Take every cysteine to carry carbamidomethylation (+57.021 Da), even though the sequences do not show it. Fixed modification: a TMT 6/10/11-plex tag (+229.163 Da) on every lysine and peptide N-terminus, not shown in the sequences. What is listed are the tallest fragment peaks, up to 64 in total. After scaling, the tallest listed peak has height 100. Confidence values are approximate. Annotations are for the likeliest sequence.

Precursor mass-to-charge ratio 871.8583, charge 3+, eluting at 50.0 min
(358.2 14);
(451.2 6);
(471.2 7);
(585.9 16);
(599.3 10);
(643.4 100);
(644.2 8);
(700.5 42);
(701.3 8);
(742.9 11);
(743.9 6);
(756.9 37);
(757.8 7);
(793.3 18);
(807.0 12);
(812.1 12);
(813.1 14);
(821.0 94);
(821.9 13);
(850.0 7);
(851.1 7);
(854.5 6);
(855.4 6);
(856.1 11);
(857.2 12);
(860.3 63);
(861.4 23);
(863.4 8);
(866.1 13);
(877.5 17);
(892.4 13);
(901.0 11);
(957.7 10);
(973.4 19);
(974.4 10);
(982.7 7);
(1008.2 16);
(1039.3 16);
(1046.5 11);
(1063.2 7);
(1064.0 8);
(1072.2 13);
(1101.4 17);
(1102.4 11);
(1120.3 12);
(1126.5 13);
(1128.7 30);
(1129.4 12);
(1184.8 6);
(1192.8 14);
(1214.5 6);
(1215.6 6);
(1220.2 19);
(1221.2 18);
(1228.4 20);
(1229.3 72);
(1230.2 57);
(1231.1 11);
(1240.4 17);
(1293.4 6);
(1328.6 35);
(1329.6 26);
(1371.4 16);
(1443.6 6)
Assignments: 358.2 -> b1; 471.2 -> b2; 585.9 -> b6(2+); 599.3 -> b3; 643.4 -> b7(2+); 700.5 -> b8(2+); 756.9 -> b9(2+); 821.0 -> b10(2+); 860.3 -> y7; 861.4 -> y7 isotope; 877.5 -> b11(2+); 901.0 -> y13(2+); 957.7 -> y14(2+); 973.4 -> y8; 974.4 -> y8 isotope; 982.7 -> b13(2+); 1008.2 -> y15(2+); 1046.5 -> b14(2+); 1063.2 -> y16-18(2+); 1072.2 -> y16(2+); 1101.4 -> y9; 1102.4 -> y9 isotope; 1120.3 -> b15(2+); 1128.7 -> y17(2+); 1214.5 -> y10; 1215.6 -> y10 isotope; 1220.2 -> b17(2+); 1328.6 -> y11; 1329.6 -> y11 isotope; 1443.6 -> y12
Candidate sequences: {"QLQTLKDNLQLPLQFLSR": 0.99}
Modified residues: only the fixed ones
Bonds covered: 15 of 17
From protein: NPC intracellular cholesterol transporter 1 (NPC1, O15118)
Species: Homo sapiens
Neutral mass: 2612.553 Da
Order taken from the database: P12-L13, L16-S17

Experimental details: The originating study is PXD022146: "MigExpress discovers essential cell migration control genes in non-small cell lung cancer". The sample comes from Homo sapiens. The peptides come from proteins digested with trypsin. Instrument: Orbitrap Fusion Lumos, CID. Low-resolution MS/MS; allow 0.5 m/z on fragment masses.